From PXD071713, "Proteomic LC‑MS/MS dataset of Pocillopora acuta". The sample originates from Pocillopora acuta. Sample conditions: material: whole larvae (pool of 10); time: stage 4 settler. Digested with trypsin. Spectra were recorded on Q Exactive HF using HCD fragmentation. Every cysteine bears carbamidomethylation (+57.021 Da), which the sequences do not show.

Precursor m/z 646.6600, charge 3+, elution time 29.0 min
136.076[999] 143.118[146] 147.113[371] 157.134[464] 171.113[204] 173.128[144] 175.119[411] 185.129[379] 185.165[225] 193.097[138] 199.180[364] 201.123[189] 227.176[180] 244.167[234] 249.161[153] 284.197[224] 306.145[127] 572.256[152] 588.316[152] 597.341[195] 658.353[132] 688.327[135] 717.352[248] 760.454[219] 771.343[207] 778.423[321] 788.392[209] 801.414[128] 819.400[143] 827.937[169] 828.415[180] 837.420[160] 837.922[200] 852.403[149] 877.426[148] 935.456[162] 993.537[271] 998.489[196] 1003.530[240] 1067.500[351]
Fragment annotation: y1 at 175.119 | y5 at 588.316 | y6 at 717.352 | y7 at 788.392 | y8 at 935.456 | y13^2 at 771.343 | y15^2 at 877.426 | b2 at 185.129 | b3 at 284.197 | a2 at 157.134
Leading candidate: ALVLSKDEM[+15.9949]FAEENGLR, confident
Modifications: oxidation on M9
Molecular formula: C83H136N22O29S
Mass error: +0.9 ppm
Cleavages seen: 8 of 16
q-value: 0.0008
Protein match: VWFA domain-containing protein (pdam_00007340, A0A3M6V1K1)
Measured neutral mass: 1936.958 Da